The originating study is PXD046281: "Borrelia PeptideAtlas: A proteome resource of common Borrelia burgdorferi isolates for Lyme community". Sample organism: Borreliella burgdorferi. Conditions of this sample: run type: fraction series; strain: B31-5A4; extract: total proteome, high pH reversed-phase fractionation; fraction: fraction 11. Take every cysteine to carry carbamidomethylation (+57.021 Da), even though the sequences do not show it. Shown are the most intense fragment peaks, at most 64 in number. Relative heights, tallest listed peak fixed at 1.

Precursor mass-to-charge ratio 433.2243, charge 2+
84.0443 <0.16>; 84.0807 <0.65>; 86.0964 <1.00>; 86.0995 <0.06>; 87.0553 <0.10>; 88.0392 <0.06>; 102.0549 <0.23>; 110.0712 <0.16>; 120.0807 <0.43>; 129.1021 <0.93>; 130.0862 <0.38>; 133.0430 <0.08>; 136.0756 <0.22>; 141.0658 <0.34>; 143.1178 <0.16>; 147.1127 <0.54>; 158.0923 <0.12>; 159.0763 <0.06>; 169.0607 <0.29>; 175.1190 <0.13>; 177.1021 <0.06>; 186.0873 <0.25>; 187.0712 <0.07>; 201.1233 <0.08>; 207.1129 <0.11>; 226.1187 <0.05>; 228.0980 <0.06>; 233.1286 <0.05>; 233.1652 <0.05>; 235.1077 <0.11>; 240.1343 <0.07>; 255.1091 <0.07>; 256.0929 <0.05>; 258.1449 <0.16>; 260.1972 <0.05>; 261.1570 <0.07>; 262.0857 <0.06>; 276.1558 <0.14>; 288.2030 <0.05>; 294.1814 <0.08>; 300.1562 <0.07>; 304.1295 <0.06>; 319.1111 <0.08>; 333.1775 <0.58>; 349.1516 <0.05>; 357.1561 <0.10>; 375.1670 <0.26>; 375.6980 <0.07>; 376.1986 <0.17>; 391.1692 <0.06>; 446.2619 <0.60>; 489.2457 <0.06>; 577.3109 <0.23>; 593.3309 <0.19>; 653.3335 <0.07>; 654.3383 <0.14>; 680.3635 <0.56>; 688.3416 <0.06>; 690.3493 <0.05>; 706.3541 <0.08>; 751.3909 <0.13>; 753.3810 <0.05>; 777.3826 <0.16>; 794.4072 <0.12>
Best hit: ANYAAN(deam)LK
Estimated probability: 0.99
Other possibilities: -
Modified residues: deamidation on N6
Molecular formula: C38H60N10O13
Monoisotopic mass: 864.4341 Da
Precursor error: -0.1 ppm
Intensity explained: 52%
Bond coverage: 6 of 7
Neutral mass: 864.434 Da
Marked peaks:
84.0443 <0.16> = ?; 84.0807 <0.65> = imm(K-NH3); 86.0964 <1.00> = imm(L/I); 86.0995 <0.06> = ?; 87.0553 <0.10> = imm(N); 88.0392 <0.06> = ?; 102.0549 <0.23> = ?; 110.0712 <0.16> = ?; 120.0807 <0.43> = ?; 129.1021 <0.93> = y1-H2O; 130.0862 <0.38> = y1-NH3; 133.0430 <0.08> = ?; 136.0756 <0.22> = imm(Y); 141.0658 <0.34> = ?; 143.1178 <0.16> = ?; 147.1127 <0.54> = y1; 158.0923 <0.12> = a2; 159.0763 <0.06> = ?; 169.0607 <0.29> = b2-NH3; 175.1190 <0.13> = ?; 177.1021 <0.06> = ?; 186.0873 <0.25> = b2; 187.0712 <0.07> = ?; 201.1233 <0.08> = ?; 207.1129 <0.11> = ?; 226.1187 <0.05> = ?; 228.0980 <0.06> = ?; 233.1286 <0.05> = ?; 233.1652 <0.05> = ?; 235.1077 <0.11> = ?; 240.1343 <0.07> = ?; 255.1091 <0.07> = ?; 256.0929 <0.05> = ?; 258.1449 <0.16> = ?; 260.1972 <0.05> = y2; 261.1570 <0.07> = ?; 262.0857 <0.06> = ?; 276.1558 <0.14> = ?; 288.2030 <0.05> = ?; 294.1814 <0.08> = ?; 300.1562 <0.07> = AN(deam)L internal; 304.1295 <0.06> = ?; 319.1111 <0.08> = ?; 333.1775 <0.58> = ?; 349.1516 <0.05> = b3; 357.1561 <0.10> = ?; 375.1670 <0.26> = ?; 375.6980 <0.07> = ?; 376.1986 <0.17> = ?; 391.1692 <0.06> = ?; 446.2619 <0.60> = y4; 489.2457 <0.06> = ?; 577.3109 <0.23> = ?; 593.3309 <0.19> = ?; 653.3335 <0.07> = ?; 654.3383 <0.14> = ?; 680.3635 <0.56> = y6; 688.3416 <0.06> = ?; 690.3493 <0.05> = ?; 706.3541 <0.08> = ?; 751.3909 <0.13> = ?; 753.3810 <0.05> = ?; 777.3826 <0.16> = y7-NH3; 794.4072 <0.12> = y7